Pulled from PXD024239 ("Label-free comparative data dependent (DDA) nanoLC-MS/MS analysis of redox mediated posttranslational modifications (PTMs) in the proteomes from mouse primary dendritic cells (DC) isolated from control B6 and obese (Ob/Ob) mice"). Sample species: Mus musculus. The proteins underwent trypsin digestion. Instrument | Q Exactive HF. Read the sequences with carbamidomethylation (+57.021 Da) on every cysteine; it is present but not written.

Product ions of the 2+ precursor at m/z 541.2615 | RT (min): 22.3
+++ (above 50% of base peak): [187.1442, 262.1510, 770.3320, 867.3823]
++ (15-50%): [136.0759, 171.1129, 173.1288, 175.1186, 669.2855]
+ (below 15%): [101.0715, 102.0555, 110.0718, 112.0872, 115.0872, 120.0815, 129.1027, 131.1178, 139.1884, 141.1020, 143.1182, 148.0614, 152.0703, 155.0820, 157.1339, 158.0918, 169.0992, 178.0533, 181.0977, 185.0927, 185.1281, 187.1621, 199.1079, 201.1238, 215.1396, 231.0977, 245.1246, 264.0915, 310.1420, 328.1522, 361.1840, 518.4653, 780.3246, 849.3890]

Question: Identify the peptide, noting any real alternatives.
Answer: TLPTEYDSR
Probability correct: 0.99
Other candidates: none

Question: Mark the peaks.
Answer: 102.0555 immonium E; 112.0872 immonium R-17; 136.0759 immonium Y; 158.0918 y1-17; 171.1129 internal-PT-28; 175.1186 y1; 181.0977 internal-PT-18; 187.1442 a2; 199.1079 internal-PT; 215.1396 b2; 231.0977 internal-TE; 245.1246 y2-17; 262.1510 y2; 310.1420 internal-PTE-18; 328.1522 internal-PTE; 669.2855 y5; 770.3320 y6; 867.3823 y7

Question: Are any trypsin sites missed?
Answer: None present.

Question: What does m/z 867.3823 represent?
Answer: m/z 867.3823 is y7: the last 7 residues (PTEYDSR), charge 1+.

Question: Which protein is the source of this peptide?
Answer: 26S proteasome regulatory subunit 6A (Psmc3, O88685), residues 166 to 174.